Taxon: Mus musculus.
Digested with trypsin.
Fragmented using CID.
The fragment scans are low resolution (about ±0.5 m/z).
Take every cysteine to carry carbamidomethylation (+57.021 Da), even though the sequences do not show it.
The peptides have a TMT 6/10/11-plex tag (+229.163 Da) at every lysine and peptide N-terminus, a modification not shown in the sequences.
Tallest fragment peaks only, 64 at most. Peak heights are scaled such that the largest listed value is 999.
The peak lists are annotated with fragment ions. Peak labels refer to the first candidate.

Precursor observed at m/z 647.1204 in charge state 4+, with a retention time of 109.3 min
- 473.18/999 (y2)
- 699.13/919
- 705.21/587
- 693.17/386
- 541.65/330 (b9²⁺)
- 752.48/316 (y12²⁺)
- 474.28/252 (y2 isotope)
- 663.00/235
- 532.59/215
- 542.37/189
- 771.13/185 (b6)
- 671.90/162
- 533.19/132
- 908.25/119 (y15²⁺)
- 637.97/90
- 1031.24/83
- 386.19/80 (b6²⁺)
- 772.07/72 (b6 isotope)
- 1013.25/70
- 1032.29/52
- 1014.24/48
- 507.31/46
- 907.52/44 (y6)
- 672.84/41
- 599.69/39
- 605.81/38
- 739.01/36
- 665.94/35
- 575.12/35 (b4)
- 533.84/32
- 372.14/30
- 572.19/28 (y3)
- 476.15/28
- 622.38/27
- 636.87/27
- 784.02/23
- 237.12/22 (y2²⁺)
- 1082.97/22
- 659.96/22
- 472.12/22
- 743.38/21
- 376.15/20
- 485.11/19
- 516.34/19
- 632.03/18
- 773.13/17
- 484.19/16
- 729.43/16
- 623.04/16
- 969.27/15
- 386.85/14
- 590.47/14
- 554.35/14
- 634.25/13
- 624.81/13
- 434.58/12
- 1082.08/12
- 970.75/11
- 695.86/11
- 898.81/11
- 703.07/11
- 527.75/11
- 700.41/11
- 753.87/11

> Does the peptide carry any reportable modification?
None.

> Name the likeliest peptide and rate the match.
1) NSSGPVPTLPEGITVAYTVPK [almost certain, 99%]